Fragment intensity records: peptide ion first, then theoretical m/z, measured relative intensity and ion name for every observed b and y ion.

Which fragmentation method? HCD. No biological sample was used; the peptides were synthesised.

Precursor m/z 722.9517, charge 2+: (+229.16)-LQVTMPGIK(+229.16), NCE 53
343.2543 100 b1
376.2757 33 y1
471.3128 96 b2
489.3598 4 y2
546.3813 8 y3
570.3813 21 b3
643.4340 19 y4
671.4290 10 b4
774.4745 1 y5
802.4694 2 b5

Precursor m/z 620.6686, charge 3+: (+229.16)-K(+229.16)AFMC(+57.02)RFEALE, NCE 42
148.0604 83 y1
261.1445 43 y2
294.2177 52 b1²⁺
329.7362 43 b2²⁺
403.2704 93 b3²⁺
468.7907 100 b4²⁺
548.8060 52 b5²⁺
587.4281 17 b1
626.8566 15 b6²⁺
658.4652 9 b2
700.3908 9 b7²⁺
764.3937 28 y6
764.9121 59 b8²⁺
800.4307 11 b9²⁺
805.5336 7 b3
924.4244 13 y7
936.5741 9 b4
1055.4648 15 y8
1202.5333 15 y9
1273.5704 33 y10

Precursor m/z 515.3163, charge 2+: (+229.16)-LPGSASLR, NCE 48
175.1190 100 y1
288.2030 11 y2
343.2543 73 b1
375.2350 5 y3
446.2722 7 y4
497.3285 14 b3
533.3042 6 y5
584.3605 25 b4
590.3256 11 y6
655.3976 16 b5
687.3784 54 y7
742.4297 8 b6

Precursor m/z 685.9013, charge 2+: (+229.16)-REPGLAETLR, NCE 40
175.1190 100 y1
288.2030 13 y2
386.2713 30 b1
389.2507 23 y3
391.7397 6 b5²⁺
427.2583 9 b6²⁺
491.7796 22 b7²⁺
515.3139 13 b2
518.2933 3 y4
542.3034 16 b8²⁺
589.3304 8 y5
598.8455 9 b9²⁺
669.3881 5 b4
702.4145 3 y6
759.4359 3 y7
782.4722 5 b5
853.5093 6 b6
856.4887 59 y8
982.5519 15 b7
985.5313 19 y9
1083.5996 7 b8

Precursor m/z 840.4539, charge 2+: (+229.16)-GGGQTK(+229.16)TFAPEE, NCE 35
277.1030 4 y2
287.1917 5 b1
344.2131 3 b2
374.1558 36 y3
401.2346 3 b3
445.1929 7 y4
494.3030 16 b6²⁺
529.2932 7 b4
544.8268 31 b7²⁺
618.3611 79 b8²⁺
630.3409 4 b5
653.8796 100 b9²⁺
702.4060 4 b10²⁺
766.9273 20 b11²⁺
987.5988 3 b6
1050.5669 4 y7
1088.6465 6 b7
1151.6146 7 y8
1235.7148 6 b8
1306.7520 7 b9

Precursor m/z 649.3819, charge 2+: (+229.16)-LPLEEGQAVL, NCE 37
132.1019 3 y1
231.1703 12 y2
343.2543 38 b1
440.3070 4 b2
553.3911 63 b3
682.4337 100 b4
811.4763 43 b5
868.4977 26 b6
996.5563 27 b7
1067.5934 18 b8